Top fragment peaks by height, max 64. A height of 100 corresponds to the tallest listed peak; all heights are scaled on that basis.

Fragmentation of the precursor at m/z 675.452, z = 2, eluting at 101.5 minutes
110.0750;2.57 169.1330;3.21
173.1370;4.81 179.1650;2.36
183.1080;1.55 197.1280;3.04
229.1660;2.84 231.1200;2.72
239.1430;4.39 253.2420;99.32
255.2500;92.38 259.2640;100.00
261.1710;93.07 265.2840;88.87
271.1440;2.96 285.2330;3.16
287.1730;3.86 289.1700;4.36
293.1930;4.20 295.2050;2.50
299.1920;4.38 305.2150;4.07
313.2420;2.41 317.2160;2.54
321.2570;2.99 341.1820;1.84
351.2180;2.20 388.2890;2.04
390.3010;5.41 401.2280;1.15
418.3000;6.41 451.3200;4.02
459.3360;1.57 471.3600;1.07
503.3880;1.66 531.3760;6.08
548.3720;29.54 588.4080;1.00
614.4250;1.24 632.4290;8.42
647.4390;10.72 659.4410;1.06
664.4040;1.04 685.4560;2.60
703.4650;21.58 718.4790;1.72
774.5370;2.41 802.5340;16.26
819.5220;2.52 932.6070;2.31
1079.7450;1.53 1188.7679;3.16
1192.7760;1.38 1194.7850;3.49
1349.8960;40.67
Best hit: [TMTpro]-IITAVPK[TMTpro] - 0.99
Theoretical neutral mass: 1348.8939 Da
Share of listed intensity explained: 23%
Cleavages seen: 6 of 6
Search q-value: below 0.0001
Neutral mass: 1348.889 Da
Peak assignments:
110.0750;2.57 [?] 169.1330;3.21 [?]
173.1370;4.81 [?] 179.1650;2.36 [?]
183.1080;1.55 [?] 197.1280;3.04 [?]
229.1660;2.84 [?] 231.1200;2.72 [?]
239.1430;4.39 [?] 253.2420;99.32 [?]
255.2500;92.38 [?] 259.2640;100.00 [?]
261.1710;93.07 [?] 265.2840;88.87 [?]
271.1440;2.96 [?] 285.2330;3.16 [?]
287.1730;3.86 [?] 289.1700;4.36 [?]
293.1930;4.20 [?] 295.2050;2.50 [?]
299.1920;4.38 [?] 305.2150;4.07 [tag ion]
313.2420;2.41 [?] 317.2160;2.54 [?]
321.2570;2.99 [?] 341.1820;1.84 [?]
351.2180;2.20 [?] 388.2890;2.04 [?]
390.3010;5.41 [a1] 401.2280;1.15 [?]
418.3000;6.41 [b1] 451.3200;4.02 [y1]
459.3360;1.57 [?] 471.3600;1.07 [?]
503.3880;1.66 [a2] 531.3760;6.08 [b2]
548.3720;29.54 [y2] 588.4080;1.00 [?]
614.4250;1.24 [?] 632.4290;8.42 [b3]
647.4390;10.72 [y3] 659.4410;1.06 [?]
664.4040;1.04 [?] 685.4560;2.60 [b4-H2O]
703.4650;21.58 [b4] 718.4790;1.72 [y4]
774.5370;2.41 [a5] 802.5340;16.26 [b5]
819.5220;2.52 [y5] 932.6070;2.31 [y6]
1079.7450;1.53 [?] 1188.7679;3.16 [?]
1192.7760;1.38 [?] 1194.7850;3.49 [?]
1349.8960;40.67 [precursor]

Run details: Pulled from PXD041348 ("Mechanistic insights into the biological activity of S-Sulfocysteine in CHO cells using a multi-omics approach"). Species of origin: Cricetulus griseus. Sample conditions: run type: fraction series; strain: CHO-K1 GS; material: cells; extract: tryptic peptides, high pH reversed-phase fraction; fraction: fraction 4. Protease used: trypsin. Acquisition instrument: timsTOF Pro.